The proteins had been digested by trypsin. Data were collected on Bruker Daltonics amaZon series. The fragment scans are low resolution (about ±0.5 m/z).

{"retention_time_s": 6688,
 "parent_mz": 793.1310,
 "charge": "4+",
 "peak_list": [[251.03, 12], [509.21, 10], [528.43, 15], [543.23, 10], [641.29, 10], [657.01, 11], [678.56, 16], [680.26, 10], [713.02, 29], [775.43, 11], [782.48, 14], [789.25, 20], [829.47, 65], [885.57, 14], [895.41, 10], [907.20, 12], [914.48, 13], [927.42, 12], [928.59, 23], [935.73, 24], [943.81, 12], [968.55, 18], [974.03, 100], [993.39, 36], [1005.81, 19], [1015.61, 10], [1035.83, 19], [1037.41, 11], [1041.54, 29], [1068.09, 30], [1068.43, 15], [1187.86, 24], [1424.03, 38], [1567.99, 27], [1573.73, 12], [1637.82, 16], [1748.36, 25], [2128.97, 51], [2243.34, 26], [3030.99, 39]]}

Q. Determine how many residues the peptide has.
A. The peptide is 28 residues long.

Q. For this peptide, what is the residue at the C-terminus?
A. The residue is arginine (R).

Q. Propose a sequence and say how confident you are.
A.
- HINSLLDNKPQYTMDDGADLVSTLHSER	99%

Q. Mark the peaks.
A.
251.03 → b2+
528.43 → y4+
641.29 → y5+
678.56 → b6+
680.26 → y18+++
775.43 → b7-H2O+ or b21-H2O+++
829.47 → y7+
907.20 → y24+++
927.42 → b25+++
928.59 → y8+
943.81 → b16++
974.03 → y26+++
993.39 → b27-H2O+++
1005.81 → y27-H2O+++
1035.83 → b9+
1041.54 → y9+
1068.09 → y19++
1424.03 → b12+
1637.82 → b14-H2O+
2128.97 → b19+

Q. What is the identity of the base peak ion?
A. At m/z 974.03: y26+++, corresponding to the last 26 residues (NSLLDNKPQYTMDDGADLVSTLHSER), charge 3+.